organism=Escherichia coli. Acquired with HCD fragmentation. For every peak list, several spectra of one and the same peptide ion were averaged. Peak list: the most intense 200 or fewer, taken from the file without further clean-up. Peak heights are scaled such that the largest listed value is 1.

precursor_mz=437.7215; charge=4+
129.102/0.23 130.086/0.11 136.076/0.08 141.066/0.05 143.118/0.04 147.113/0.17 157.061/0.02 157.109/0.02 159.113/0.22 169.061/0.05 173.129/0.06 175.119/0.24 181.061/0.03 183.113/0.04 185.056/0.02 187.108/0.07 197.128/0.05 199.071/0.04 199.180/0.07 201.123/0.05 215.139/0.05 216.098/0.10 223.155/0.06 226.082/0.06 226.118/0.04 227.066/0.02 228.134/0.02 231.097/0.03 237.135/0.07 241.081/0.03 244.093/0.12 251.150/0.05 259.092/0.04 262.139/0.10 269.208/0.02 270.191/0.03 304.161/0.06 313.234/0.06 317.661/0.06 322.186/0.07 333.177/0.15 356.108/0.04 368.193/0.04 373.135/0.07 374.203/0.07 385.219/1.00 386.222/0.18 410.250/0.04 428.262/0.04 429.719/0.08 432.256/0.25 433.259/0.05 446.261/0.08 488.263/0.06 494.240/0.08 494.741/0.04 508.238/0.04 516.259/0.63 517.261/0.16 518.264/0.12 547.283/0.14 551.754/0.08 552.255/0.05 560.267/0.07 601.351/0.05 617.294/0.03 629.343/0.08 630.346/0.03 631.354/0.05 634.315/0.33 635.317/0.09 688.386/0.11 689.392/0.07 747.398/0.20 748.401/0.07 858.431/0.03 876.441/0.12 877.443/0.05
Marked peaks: [(157.109, "y1-H2O"), (173.129, "internal-LS-CO"), (175.119, "y1"), (183.113, "internal-LS-H2O"), (201.123, "internal-LS"), (216.098, "internal-NE-CO"), (226.082, "internal-NE-H2O"), (228.134, "internal-LN"), (231.097, "internal-EE-CO"), (241.081, "internal-EE-H2O"), (244.093, "internal-NE"), (259.092, "internal-EE"), (270.191, "b2"), (304.161, "y2"), (317.661, "y5 2+"), (368.193, "b3-NH3"), (373.135, "internal-NEE"), (374.203, "y6 2+"), (385.219, "b3"), (386.222, "b3 13C"), (429.719, "y7-H2O 2+"), (432.256, "y3"), (433.259, "y3 13C"), (488.263, "a4"), (494.240, "y8-H2O 2+"), (494.741, "y8-H2O 2+ 13C"), (516.259, "b4"), (517.261, "b4 13C"), (547.283, "y4"), (551.754, "y9-NH3 2+"), (552.255, "y9-NH3 2+ 13C"), (560.267, "y9 2+"), (601.351, "a5"), (617.294, "y5-NH3"), (629.343, "b5"), (630.346, "b5 13C"), (634.315, "y5"), (635.317, "y5 13C"), (747.398, "y6"), (748.401, "y6 13C"), (858.431, "y7-H2O"), (876.441, "y7"), (877.443, "y7 13C")]
Assignment: RLDMLNEELSDKER, very strong, 99%
Modified residues: none | Formula: C71H122N22O27S | Monoisotopic mass: 1746.8570 Da | Protein: Chaperone protein ClpB (clpB, P63284) | Residues the ladder does not order: R1-L2, N6-E7